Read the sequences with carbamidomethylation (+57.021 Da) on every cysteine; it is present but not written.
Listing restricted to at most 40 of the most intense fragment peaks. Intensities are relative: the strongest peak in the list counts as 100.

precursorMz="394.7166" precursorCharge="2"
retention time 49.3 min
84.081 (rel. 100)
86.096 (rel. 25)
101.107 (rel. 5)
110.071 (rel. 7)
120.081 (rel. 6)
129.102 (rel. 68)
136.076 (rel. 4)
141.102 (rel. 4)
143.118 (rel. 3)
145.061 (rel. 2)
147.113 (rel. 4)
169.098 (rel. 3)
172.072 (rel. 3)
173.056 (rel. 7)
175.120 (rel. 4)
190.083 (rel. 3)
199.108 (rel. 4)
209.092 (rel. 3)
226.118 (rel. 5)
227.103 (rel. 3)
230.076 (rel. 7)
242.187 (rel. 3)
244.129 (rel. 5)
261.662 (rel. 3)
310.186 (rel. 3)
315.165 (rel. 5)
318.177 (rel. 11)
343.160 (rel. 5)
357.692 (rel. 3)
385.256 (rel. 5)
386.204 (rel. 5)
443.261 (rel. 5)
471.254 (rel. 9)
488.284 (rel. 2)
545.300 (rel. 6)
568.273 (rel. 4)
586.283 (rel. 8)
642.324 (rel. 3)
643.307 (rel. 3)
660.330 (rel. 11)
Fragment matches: 147.113 (y1 +K), 318.177 (y3 +NG), 488.284 (y5 +VA), 545.300 (y6 +G), 660.330 (y7 +D), 244.129 (b2 +KD), 471.254 (b5 +GVA), 642.324 (b7 +NG), 129.102 (y1-H2O), 643.307 (y7-NH3), 226.118 (b2-H2O), 227.103 (b2-NH3), 568.273 (b6-NH3), 101.107 (a1), 443.261 (a5), 386.204 (prec-NH3++), 343.160 (internal DGVA), 84.081 (imm K-NH3)
Top candidate: KDGVANGK [confident, 99%]
Mods: none
Calculated mass: 787.4188 Da
Precursor error: -0.2 ppm
Share of listed intensity explained: 69%
Bonds covered: 5 of 7
Peptide ends: one end was not made by the enzyme

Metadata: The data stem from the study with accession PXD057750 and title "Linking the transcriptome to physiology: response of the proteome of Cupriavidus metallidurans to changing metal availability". The sample under study is from Cupriavidus metallidurans CH34. Sample conditions: medium: Tris-buffered mineral salt medium with sodium gluconate. Cleaved with trypsin. Fragment spectra were generated by HCD and measured on Orbitrap Exploris 480.